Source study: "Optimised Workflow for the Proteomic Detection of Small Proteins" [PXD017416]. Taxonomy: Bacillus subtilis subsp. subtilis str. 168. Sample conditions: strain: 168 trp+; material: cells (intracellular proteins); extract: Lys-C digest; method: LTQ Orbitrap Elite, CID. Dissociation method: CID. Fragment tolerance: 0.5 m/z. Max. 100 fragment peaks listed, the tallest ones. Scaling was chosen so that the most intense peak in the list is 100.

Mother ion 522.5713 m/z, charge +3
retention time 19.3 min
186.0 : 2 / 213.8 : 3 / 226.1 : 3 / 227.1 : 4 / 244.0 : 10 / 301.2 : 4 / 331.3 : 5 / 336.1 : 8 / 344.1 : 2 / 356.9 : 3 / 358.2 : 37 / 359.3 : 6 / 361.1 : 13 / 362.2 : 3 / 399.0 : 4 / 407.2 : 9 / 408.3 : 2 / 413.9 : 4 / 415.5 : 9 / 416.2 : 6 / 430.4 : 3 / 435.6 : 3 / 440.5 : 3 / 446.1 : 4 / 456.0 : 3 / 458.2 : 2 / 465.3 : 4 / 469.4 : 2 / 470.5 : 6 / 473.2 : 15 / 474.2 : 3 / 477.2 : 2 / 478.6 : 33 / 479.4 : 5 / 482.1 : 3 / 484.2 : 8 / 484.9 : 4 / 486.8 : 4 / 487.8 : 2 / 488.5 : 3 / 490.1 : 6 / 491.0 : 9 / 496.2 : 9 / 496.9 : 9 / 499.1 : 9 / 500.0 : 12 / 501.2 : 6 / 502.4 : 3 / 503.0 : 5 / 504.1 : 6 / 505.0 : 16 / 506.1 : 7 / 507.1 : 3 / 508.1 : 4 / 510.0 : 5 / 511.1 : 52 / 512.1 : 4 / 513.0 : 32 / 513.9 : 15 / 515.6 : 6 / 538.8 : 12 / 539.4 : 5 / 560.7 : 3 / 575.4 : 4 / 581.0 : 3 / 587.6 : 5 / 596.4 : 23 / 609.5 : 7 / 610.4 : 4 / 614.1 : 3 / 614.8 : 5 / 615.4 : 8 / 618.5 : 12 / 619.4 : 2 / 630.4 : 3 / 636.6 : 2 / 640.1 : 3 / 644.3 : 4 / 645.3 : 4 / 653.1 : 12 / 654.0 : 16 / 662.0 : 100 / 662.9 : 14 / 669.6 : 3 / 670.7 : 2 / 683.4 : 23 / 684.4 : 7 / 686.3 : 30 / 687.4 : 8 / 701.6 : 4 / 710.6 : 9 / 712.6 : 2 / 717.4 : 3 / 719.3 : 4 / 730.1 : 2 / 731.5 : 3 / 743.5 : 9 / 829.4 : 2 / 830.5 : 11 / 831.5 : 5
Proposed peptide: DQMDHLNHEDALK - 0.99
Monoisotopic mass: 1564.6940 Da
Precursor error: -1.2 ppm
Explained intensity: 29%
Bonds covered: 7 of 12
Protein: Uncharacterized protein YvyF (yvyF, P39807)
Location: 108-120
Precursor neutral mass: 1564.692 Da
Residues the ladder does not order: D1-Q2, H5-H8, E9-D10
Matched peaks:
- b2, 244.0
- y3, 331.3
- b3-NH3, 358.2
- b3-NH3 iso1, 359.3
- b4, 490.1
- b8^2, 496.2
- y9^2, 538.8
- y10^2, 596.4
- b10^2, 618.5
- b11^2, 654.0
- y11^2, 662.0
- b12^2, 710.6